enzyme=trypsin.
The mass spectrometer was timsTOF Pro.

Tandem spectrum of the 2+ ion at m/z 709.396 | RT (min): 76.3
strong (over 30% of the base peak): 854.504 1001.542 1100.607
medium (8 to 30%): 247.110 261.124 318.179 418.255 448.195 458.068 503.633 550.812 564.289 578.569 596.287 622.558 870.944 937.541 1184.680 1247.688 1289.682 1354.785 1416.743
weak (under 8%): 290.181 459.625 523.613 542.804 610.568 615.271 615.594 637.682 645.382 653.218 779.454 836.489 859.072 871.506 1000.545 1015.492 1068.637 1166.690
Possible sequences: {"[Carbamidomethyl]-IFVM[Oxidation]PLEQVIR": "35%", "another sequence or form": "65%"}
Fragment ions: 247.110 [int. VM[Oxidation]]; 290.181 [a2]; 318.179 [b2]; 550.812 [y9++]; 564.289 [b4]; 836.489 [y7-H2O]; 854.504 [y7]; 937.541 [y8-CH4SO]; 1001.542 [y8]; 1100.607 [y9]; 1247.688 [y10]